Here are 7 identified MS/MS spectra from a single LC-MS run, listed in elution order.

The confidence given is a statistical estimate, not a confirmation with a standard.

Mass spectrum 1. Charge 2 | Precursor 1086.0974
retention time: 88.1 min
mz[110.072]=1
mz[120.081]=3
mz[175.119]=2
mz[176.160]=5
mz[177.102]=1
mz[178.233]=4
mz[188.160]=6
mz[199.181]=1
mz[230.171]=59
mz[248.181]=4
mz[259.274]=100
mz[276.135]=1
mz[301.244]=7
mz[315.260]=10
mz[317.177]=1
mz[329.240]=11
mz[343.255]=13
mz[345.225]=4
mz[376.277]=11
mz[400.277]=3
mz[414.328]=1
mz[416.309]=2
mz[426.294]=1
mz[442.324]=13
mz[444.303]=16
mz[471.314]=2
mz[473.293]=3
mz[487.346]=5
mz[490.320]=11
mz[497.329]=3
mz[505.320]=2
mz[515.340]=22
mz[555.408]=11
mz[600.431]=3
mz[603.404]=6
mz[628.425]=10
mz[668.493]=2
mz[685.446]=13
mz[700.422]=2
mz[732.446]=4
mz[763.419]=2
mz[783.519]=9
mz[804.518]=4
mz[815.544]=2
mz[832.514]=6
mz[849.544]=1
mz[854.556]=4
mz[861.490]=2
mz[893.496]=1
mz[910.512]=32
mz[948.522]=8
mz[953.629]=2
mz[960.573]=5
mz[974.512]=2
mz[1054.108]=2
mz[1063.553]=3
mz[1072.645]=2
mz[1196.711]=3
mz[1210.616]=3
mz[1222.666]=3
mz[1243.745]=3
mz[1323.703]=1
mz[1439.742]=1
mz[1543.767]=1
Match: [+229.1629]-LTALGFQFDSEEINK[+229.1629] isolated at M+1
Conf.: 0.99
Molecular formula: C93[13C]8H158N20[15N]2O30; Monoisotopic mass: 2169.1723 Da; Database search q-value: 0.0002; Protein match: 2-isopropylmalate synthase (leuA, P94565); Residues: 340-354; Protein's organism: Bacillus subtilis; Precursor neutral mass: 2170.180 Da (M+1 peak); Order not fixed by the main ion series: none
Matched peaks: 376.277 -> y1 +K[+229.1629], 490.320 -> y2 +N, 603.404 -> y3 +I, 732.446 -> y4 +E, 861.490 -> y5 +E, 948.522 -> y6 +S, 1063.553 -> y7 +D, 1210.616 -> y8 +F, 343.255 -> b1 +[+229.1629]-L, 444.303 -> b2 +T, 515.340 -> b3 +A, 628.425 -> b4 +L, 685.446 -> b5 +G, 832.514 -> b6 +F, 960.573 -> b7 +Q, 1222.666 -> b9 +FD, 473.293 -> y2-NH3, 426.294 -> b2-H2O, 497.329 -> b3-H2O, 315.260 -> a1, 416.309 -> a2, 487.346 -> a3, 600.431 -> a4, 804.518 -> a6, 120.081 -> immonium F, 230.171 -> whole tag

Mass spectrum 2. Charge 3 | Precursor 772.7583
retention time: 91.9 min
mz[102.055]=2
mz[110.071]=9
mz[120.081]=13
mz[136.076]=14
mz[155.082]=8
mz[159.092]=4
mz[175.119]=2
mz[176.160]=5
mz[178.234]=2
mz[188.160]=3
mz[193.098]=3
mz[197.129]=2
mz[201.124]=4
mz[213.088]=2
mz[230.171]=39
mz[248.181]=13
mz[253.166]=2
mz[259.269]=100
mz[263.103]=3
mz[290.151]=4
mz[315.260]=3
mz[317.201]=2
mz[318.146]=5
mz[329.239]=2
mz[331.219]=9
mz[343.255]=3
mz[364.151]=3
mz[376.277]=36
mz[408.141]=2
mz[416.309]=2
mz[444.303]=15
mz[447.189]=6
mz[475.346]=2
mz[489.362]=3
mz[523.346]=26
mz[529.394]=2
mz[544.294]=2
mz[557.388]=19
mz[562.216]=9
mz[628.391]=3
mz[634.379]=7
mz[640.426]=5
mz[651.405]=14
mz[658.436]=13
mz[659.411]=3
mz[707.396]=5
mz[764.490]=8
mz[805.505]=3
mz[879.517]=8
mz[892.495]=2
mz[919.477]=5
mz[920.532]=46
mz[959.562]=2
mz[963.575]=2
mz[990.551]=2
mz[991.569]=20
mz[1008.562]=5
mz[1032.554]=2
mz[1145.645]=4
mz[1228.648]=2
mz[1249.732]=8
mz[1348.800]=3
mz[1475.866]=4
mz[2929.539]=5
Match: [+229.1629]-TIITFDAPGYEDLQFK[+229.1629]
Conf.: 0.99
Molecular formula: C103[13C]8H168N20[15N]2O31; Monoisotopic mass: 2315.2455 Da; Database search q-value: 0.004; Protein match: Dihydrolipoyllysine-residue acetyltransferase component of pyruvate dehydrogenase complex (pdhC, P21883); Residues: 72-87; Protein's organism: Bacillus subtilis; Precursor neutral mass: 2315.253 Da; Order not fixed by the main ion series: none
Matched peaks: 376.277 -> y1 +K[+229.1629], 523.346 -> y2 +F, 651.405 -> y3 +Q, 764.490 -> y4 +L, 879.517 -> y5 +D, 1008.562 -> y6 +E, 1228.648 -> y8 +GY, 331.219 -> b1 +[+229.1629]-T, 444.303 -> b2 +I, 557.388 -> b3 +I, 658.436 -> b4 +T, 805.505 -> b5 +F, 920.532 -> b6 +D, 991.569 -> b7 +A, 1145.645 -> b9 +PG, 634.379 -> y3-NH3, 990.551 -> y6-H2O, 640.426 -> b4-H2O, 416.309 -> a2, 529.394 -> a3, 963.575 -> a7, 155.082 -> int(PG), 263.103 -> int(FD), 318.146 -> int(PGY), 364.151 -> int(TFD), 408.141 -> int(YED), 447.189 -> int(PGYE), 562.216 -> int(PGYED), 102.055 -> immonium E, 120.081 -> immonium F, 136.076 -> immonium Y, 230.171 -> whole tag

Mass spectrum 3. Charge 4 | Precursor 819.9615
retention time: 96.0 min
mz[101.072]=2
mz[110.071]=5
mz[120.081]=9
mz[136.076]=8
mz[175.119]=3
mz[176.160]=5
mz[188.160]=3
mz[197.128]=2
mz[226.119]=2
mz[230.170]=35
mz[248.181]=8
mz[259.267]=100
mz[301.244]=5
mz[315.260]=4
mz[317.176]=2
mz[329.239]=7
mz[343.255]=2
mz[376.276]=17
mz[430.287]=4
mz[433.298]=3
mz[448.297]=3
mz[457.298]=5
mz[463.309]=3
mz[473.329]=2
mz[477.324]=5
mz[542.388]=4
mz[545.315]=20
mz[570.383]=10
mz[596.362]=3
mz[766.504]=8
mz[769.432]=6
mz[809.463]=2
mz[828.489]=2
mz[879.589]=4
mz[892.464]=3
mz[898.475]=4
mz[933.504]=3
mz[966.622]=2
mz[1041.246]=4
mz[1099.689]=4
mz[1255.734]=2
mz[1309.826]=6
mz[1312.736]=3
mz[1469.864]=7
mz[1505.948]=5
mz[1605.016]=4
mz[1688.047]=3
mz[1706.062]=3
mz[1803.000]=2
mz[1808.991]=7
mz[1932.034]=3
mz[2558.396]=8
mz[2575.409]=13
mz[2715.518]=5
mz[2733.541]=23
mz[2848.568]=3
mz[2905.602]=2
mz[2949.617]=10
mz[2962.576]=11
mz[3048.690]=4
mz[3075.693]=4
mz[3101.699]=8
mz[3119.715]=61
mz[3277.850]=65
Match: [+229.1629]-VTN[+0.9840]QTTLK[+229.1629]EFADTLK[+229.1629]EYETK[+229.1629]
Conf.: 0.99
Molecular formula: C136[13C]16H246N28[15N]4O46; Monoisotopic mass: 3275.8312 Da; Protein match: UPF0111 protein YkaA (ykaA, O34454); Residues: 32-51; Protein's organism: Bacillus subtilis; Precursor neutral mass: 3275.817 Da; Order not fixed by the main ion series: Q4-K8, F10-D12, T13-L14, Y17-E18
Matched peaks: 376.276 -> y1 +K[+229.1629], 477.324 -> y2 +T, 769.432 -> y4 +YE, 898.475 -> y5 +E, 1255.734 -> y6 +K[+229.1629], 1469.864 -> y8 +TL, 1803.000 -> y11 +FAD, 1932.034 -> y12 +E, 329.239 -> b1 +[+229.1629]-V, 430.287 -> b2 +T, 545.315 -> b3 +N[+0.9840], 2715.518 -> y17-NH3, 301.244 -> a1, 101.072 -> immonium Q, 120.081 -> immonium F, 136.076 -> immonium Y, 230.170 -> whole tag

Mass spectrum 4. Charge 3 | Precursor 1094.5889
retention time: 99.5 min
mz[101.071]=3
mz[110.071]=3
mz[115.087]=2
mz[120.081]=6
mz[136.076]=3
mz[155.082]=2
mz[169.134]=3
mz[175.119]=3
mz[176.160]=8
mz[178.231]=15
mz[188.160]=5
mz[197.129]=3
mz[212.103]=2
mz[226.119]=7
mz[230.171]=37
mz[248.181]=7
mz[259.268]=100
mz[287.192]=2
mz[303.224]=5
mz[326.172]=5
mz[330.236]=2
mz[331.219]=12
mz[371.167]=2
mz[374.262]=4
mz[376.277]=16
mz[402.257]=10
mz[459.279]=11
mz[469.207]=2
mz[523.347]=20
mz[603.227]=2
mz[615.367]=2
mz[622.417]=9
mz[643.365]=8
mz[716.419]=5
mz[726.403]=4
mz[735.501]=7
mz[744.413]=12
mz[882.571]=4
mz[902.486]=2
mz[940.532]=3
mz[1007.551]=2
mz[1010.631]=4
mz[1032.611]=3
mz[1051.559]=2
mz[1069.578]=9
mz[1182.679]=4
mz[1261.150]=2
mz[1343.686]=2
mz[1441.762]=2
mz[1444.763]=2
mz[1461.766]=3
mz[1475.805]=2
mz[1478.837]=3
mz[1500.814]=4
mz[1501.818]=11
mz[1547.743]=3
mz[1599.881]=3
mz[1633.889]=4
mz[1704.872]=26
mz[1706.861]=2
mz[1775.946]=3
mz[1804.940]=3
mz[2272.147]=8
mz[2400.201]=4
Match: [+229.1629]-TAGPSTPVEITGLNDVPQAGDQFLVFK[+229.1629] and a sodium ion in place of a proton (+21.982 Da), position not fixed by the fragments
Conf.: 0.90
Protein match: Translation initiation factor IF-2 (infB, P17889); Residues: 447-473; Protein's organism: Bacillus subtilis; Precursor neutral mass: 3280.745 Da
Matched peaks: 376.277 -> y1 +K[+229.1629], 523.347 -> y2 +F, 622.417 -> y3 +V, 735.501 -> y4 +L, 882.571 -> y5 +F, 1010.631 -> y6 +Q, 1478.837 -> y11, 331.219 -> b1 +[+229.1629]-T, 402.257 -> b2 +A, 459.279 -> b3 +G, 643.365 -> b5 +PS, 744.413 -> b6 +T, 940.532 -> b8 +PV, 1069.578 -> b9 +E, 1704.872 -> b15, 2272.147 -> b21, 2400.201 -> b22 +Q, 726.403 -> b6-H2O, 1051.559 -> b9-H2O, 303.224 -> a1, 374.262 -> a2, 615.367 -> a5, 716.419 -> a6, 155.082 -> int(GP), 169.134 -> int(PV-CO), 197.129 -> int(PV), 226.119 -> int(PQ), 326.172 -> int(PVE), 469.207 -> int(PQAGD), 101.071 -> immonium Q, 120.081 -> immonium F, 230.171 -> whole tag

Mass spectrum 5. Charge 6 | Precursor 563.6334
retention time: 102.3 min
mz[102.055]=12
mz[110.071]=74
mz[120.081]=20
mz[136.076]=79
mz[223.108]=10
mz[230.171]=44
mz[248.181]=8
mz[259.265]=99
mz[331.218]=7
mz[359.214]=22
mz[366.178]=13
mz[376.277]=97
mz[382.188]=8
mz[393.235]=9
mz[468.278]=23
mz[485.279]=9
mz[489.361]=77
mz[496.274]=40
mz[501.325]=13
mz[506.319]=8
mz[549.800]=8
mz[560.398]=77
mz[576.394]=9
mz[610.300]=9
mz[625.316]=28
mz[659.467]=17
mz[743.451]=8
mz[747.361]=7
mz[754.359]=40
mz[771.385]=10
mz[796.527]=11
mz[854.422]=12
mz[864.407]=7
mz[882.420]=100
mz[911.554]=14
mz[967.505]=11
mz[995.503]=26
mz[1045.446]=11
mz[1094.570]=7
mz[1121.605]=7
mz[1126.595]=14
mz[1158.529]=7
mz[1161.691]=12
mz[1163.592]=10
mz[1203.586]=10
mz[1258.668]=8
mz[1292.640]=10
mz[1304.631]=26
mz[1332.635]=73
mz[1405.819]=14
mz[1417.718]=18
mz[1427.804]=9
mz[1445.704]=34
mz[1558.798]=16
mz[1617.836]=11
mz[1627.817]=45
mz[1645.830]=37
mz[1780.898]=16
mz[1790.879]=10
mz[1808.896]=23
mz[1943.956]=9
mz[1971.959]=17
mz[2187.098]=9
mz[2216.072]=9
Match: [+229.1629]-EHEEQIVSEILSYYPFHIDHVALK[+229.1629] and a sodium ion in place of a proton (+21.982 Da), position not fixed by the fragments
Conf.: 0.90
Protein match: Spore coat protein S (cotS, P46914); Residues: 5-28; Protein's organism: Bacillus subtilis; Precursor neutral mass: 3375.757 Da
Matched peaks: 376.277 -> y1 +K[+229.1629], 489.361 -> y2 +L, 560.398 -> y3 +A, 659.467 -> y4 +V, 796.527 -> y5 +H, 911.554 -> y6 +D, 1161.691 -> y8 +HI, 1405.819 -> y10 +PF, 359.214 -> b1 +[+229.1629]-E, 496.274 -> b2 +H, 625.316 -> b3 +E, 754.359 -> b4 +E, 882.420 -> b5 +Q, 995.503 -> b6 +I, 1094.570 -> b7 +V, 1332.635 -> b9 +SE[+21.9819], 1445.704 -> b10 +I, 1558.798 -> b11 +L, 1645.830 -> b12 +S, 1808.896 -> b13 +Y, 1971.959 -> b14 +Y, 2216.072 -> b16 +PF, 864.407 -> b5-H2O, 1163.592 -> b8-H2O, 771.385 -> b11-NH3^2, 1627.817 -> b12-H2O, 1790.879 -> b13-H2O, 331.218 -> a1, 468.278 -> a2, 854.422 -> a5, 967.505 -> a6, 1304.631 -> a9, 1417.718 -> a10, 1617.836 -> a12, 1780.898 -> a13, 1943.956 -> a14, 366.178 -> int(HID), 382.188 -> int(PFH), 610.300 -> int(PFHID), 747.361 -> int(PFHIDH), 102.055 -> immonium E, 110.071 -> immonium H, 120.081 -> immonium F, 136.076 -> immonium Y, 230.171 -> whole tag

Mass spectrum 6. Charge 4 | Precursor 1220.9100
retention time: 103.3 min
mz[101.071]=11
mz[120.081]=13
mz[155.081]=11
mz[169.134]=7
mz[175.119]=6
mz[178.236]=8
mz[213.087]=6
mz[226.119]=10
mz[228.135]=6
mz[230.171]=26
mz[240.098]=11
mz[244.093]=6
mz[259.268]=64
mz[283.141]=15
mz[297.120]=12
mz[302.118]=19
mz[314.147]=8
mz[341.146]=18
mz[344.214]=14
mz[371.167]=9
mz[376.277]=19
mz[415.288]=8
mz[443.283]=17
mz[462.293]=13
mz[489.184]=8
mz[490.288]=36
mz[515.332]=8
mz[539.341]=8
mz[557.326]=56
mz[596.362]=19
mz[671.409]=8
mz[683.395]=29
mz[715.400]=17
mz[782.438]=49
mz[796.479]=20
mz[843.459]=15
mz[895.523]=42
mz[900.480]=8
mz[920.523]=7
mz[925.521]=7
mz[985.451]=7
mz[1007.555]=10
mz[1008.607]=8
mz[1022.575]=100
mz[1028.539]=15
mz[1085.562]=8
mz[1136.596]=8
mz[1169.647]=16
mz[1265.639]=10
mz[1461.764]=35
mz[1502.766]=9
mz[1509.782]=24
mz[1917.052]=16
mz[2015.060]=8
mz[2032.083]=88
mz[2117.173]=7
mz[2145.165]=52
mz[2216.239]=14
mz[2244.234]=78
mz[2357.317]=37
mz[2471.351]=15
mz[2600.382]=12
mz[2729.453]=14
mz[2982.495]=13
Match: [+229.1629]-NVNPQIIESYDGK[+229.1629]DIVLNEQLQVTLSPDQFPELSGYK[+229.1629] isolated at M+2
Conf.: 0.85
Next best: [+229.1629]-NVNPQIIESYDGK[+229.1629]DIVLNEQ[+0.9840]LQVTLSPDQFPELSGYK[+229.1629] isolated at M+1, probability 0.05
Molecular formula: C211[13C]12H352N49[15N]3O69; Monoisotopic mass: 4877.5947 Da; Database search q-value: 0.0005; Protein match: Peptidase T (pepT, P55179); Residues: 90-126; Protein's organism: Bacillus subtilis; Precursor neutral mass: 4879.611 Da (M+2 peak); Order not fixed by the main ion series: P4-Q5, E8-D11, G12-K13, E19-S26, P27-Q29
Matched peaks (top candidate): 376.277 -> y1 +K[+229.1629], 539.341 -> y2 +Y, 596.362 -> y3 +G, 683.395 -> y4 +S, 796.479 -> y5 +L, 925.521 -> y6 +E, 1022.575 -> y7 +P, 1169.647 -> y8 +F, 1509.782 -> y11 +PDQ, 344.214 -> b1 +[+229.1629]-N, 443.283 -> b2 +V, 557.326 -> b3 +N, 782.438 -> b5 +PQ, 895.523 -> b6 +I, 1008.607 -> b7 +I, 1502.766 -> b11, 1917.052 -> b13 +GK[+229.1629], 2032.083 -> b14 +D, 2145.165 -> b15 +I, 2244.234 -> b16 +V, 2357.317 -> b17 +L, 2471.351 -> b18 +N, 2015.060 -> b14-NH3, 415.288 -> a2, 2117.173 -> a15, 2216.239 -> a16, 213.087 -> int(PD), 226.119 -> int(PQ), 228.135 -> int(LN), 244.093 -> int(NE), 341.146 -> int(PDQ), 101.071 -> immonium Q, 120.081 -> immonium F, 230.171 -> whole tag

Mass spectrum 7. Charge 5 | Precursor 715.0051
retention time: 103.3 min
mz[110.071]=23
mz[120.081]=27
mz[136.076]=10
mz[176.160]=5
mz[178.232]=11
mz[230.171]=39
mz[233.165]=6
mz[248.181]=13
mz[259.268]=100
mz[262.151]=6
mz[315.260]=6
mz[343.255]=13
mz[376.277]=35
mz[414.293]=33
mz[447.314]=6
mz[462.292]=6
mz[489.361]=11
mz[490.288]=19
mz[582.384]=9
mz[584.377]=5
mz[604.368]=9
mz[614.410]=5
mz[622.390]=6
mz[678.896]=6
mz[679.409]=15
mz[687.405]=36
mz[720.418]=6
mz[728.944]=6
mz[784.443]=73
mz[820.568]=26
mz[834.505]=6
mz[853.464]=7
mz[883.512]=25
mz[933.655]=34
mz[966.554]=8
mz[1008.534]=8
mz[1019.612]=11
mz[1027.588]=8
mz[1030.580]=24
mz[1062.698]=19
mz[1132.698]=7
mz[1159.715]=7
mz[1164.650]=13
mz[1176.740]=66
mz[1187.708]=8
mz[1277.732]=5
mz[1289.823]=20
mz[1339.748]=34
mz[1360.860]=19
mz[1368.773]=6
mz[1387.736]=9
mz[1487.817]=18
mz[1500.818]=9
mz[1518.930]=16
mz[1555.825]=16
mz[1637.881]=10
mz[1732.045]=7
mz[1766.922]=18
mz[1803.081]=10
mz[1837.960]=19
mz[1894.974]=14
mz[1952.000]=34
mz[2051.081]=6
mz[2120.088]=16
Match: [+229.1629]-LAPASDVFIEDLHEAGGVSAALNELSK[+229.1629]K[+229.1629] isolated at M+2
Conf.: 0.99
Molecular formula: C151[13C]12H265N36[15N]3O49; Monoisotopic mass: 3567.9757 Da; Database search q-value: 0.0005; Protein match: Dihydroxy-acid dehydratase (ilvD, P51785); Residues: 307-334; Protein's organism: Bacillus subtilis; Precursor neutral mass: 3569.989 Da (M+2 peak); Order not fixed by the main ion series: P3-A4, S5-D6, I9-D11, S19-A20, S26-K27
Matched peaks: 376.277 -> y1 +K[+229.1629], 820.568 -> y3 +SK[+229.1629], 933.655 -> y4 +L, 1062.698 -> y5 +E, 1176.740 -> y6 +N, 1289.823 -> y7 +L, 1360.860 -> y8 +A, 1518.930 -> y10 +SA, 1732.045 -> y13 +GGV, 1803.081 -> y14 +A, 343.255 -> b1 +[+229.1629]-L, 414.293 -> b2 +A, 582.384 -> b4 +PA, 784.443 -> b6 +SD, 883.512 -> b7 +V, 1030.580 -> b8 +F, 1387.736 -> b11 +IED, 1500.818 -> b12 +L, 1637.881 -> b13 +H, 1766.922 -> b14 +E, 1837.960 -> b15 +A, 1894.974 -> b16 +G, 1952.000 -> b17 +G, 2051.081 -> b18 +V, 1159.715 -> y6-NH3, 2120.088 -> b19-H2O, 315.260 -> a1, 110.071 -> immonium H, 120.081 -> immonium F, 230.171 -> whole tag

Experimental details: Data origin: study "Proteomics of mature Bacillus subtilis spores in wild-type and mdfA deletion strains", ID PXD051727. Sample source (organism): Bacillus subtilis PY79. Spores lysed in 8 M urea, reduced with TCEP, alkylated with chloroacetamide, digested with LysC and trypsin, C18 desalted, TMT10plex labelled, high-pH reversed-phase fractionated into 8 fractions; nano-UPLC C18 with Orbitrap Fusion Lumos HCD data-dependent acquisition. Experimental condition: strain: PY79; material: mature spores; extract: high pH reversed-phase peptide fraction; fraction: 5. The peptides result from digestion with trypsin.